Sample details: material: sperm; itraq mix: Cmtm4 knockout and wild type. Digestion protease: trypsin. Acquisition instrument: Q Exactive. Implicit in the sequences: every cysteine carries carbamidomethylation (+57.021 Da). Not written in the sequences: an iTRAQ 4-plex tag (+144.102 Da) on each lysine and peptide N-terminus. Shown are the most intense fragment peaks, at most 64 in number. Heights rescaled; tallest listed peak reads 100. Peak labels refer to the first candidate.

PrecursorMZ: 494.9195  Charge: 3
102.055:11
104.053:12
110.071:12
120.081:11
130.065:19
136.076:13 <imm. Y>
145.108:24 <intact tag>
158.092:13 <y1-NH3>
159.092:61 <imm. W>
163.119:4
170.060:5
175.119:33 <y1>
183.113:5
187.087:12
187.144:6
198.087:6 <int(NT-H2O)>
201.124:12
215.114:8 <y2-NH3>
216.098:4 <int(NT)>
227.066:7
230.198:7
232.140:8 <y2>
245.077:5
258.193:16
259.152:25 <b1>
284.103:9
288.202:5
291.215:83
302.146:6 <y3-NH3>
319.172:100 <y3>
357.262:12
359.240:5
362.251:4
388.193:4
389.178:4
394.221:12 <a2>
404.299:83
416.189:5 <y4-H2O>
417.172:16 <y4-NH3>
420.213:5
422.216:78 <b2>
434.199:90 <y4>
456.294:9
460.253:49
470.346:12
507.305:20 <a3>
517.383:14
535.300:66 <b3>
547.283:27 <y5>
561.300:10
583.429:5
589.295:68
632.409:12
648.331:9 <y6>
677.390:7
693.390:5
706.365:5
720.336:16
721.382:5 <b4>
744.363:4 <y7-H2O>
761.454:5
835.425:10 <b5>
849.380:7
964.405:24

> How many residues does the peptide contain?
A total of 11 residues.

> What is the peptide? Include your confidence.
NYIWNTLN(+0.98)SGR
How sure: 0.99

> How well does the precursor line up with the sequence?
A theoretical m/z of 494.9201 puts the error at -1.2 ppm.

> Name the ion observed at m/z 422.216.
m/z 422.216 = b2; the first 2 residues (NY), charge 1+.

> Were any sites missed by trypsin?
Missed cleavages: none.

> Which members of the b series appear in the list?
b1, b2, b3, b4 and b5.